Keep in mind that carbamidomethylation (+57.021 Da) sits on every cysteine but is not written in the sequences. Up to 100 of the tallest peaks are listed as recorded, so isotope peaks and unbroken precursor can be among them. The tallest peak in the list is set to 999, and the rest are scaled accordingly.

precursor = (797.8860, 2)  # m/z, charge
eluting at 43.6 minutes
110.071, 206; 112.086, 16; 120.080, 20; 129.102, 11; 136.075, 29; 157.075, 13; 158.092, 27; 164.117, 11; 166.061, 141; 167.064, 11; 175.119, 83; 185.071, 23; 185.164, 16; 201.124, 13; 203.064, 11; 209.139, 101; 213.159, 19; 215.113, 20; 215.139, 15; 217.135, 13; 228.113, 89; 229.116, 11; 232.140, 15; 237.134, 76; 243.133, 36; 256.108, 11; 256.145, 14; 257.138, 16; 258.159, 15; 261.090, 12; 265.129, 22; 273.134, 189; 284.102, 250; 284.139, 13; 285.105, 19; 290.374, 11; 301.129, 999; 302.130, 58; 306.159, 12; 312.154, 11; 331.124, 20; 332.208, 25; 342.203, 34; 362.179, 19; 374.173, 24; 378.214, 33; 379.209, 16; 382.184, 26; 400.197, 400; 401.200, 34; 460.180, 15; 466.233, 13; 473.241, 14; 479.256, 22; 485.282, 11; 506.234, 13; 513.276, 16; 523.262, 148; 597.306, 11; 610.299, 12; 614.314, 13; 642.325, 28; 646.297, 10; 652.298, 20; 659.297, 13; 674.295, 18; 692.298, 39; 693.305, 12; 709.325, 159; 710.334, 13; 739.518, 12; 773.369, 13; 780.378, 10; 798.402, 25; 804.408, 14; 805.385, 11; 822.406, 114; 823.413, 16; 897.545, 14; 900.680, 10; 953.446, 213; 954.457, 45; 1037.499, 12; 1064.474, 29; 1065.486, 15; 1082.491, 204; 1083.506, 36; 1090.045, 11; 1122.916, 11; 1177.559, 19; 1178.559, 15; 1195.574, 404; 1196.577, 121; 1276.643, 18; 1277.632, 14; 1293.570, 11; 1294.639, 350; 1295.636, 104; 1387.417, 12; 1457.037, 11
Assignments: [(110.071, "H immonium"), (112.086, "R-NH3 immonium"), (120.080, "F immonium"), (136.075, "Y immonium"), (158.092, "y1-NH3"), (175.119, "y1"), (185.164, "internal-VL-CO"), (209.139, "internal-HV-CO"), (213.159, "internal-VL"), (215.113, "y2-NH3"), (215.139, "internal-LE-CO"), (232.140, "y2"), (237.134, "internal-HV"), (243.133, "internal-LE"), (261.090, "internal-EM"), (273.134, "a2"), (301.129, "b2"), (302.130, "b2 13C"), (331.124, "internal-GEGS"), (342.203, "internal-VLE"), (362.179, "y3-NH3"), (374.173, "internal-LEM"), (379.209, "y3"), (382.184, "b3-H2O"), (400.197, "b3"), (401.200, "b3 13C"), (466.233, "y4"), (473.241, "internal-VLEM"), (485.282, "a4"), (506.234, "y5-NH3"), (513.276, "b4"), (523.262, "y5"), (642.325, "b5"), (652.298, "y6"), (692.298, "y7-NH3"), (693.305, "y7-NH3 13C"), (709.325, "y7"), (710.334, "y7 13C"), (773.369, "b6"), (804.408, "y8-H2O"), (805.385, "y8-NH3"), (822.406, "y8"), (823.413, "y8 13C"), (953.446, "y9"), (954.457, "y9 13C"), (1064.474, "y10-H2O"), (1065.486, "y10-H2O 13C"), (1082.491, "y10"), (1177.559, "y11-H2O"), (1178.559, "y11-H2O 13C"), (1195.574, "y11"), (1196.577, "y11 13C"), (1276.643, "y12-H2O"), (1294.639, "y12"), (1295.636, "y12 13C")]
Suggested sequence: YHVLEMIGEGSFGR (99%)
PTMs: none; Formula: C71H107N19O21S; Calculated mass: 1593.7610 Da; Share of listed intensity explained: 81%; Backbone bonds with an ion: 12 of 13

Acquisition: Recorded for this sample: run type: standard. Fragmentation | HCD. The peptides are synthetic standards.